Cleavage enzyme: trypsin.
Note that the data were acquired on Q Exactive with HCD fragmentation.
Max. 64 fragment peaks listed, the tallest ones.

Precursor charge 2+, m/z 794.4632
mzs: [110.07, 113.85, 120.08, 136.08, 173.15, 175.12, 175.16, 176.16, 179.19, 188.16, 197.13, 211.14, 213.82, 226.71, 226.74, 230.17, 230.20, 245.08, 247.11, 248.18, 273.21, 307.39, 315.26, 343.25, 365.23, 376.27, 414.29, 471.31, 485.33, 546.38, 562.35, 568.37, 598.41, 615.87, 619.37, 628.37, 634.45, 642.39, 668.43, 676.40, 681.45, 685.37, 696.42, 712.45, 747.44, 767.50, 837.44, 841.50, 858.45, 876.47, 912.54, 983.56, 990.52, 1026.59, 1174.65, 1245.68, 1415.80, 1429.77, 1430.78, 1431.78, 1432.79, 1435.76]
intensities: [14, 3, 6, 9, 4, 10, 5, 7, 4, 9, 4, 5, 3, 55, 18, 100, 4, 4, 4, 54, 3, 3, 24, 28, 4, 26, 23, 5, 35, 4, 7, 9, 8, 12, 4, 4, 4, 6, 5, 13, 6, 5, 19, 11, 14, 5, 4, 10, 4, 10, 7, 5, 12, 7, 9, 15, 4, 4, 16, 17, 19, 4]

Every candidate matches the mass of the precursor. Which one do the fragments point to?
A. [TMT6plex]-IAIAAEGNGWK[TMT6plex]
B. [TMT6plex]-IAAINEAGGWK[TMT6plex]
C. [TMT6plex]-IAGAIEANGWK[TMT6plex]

B, which is [TMT6plex]-IAAINEAGGWK[TMT6plex]. b and y ions matched: 10 for A, 17 for B and 9 for C.

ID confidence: fairly high, 90%
Lower-ranked matches: [TMT6plex]-IAALNEAGGWK[TMT6plex], very low, 10%
Fragment ions for the first candidate: 376.27 = y1, 562.35 = y2, 619.37 = y3, 676.40 = y4, 747.44 = y5, 876.47 = y6, 990.52 = y7, 1174.65 = y9, 1245.68 = y10, 343.25 = b1, 414.29 = b2, 485.33 = b3, 598.41 = b4, 712.45 = b5, 841.50 = b6, 912.54 = b7, 1026.59 = b9, 858.45 = y6-H2O, 315.26 = a1, 230.17 = cleaved tag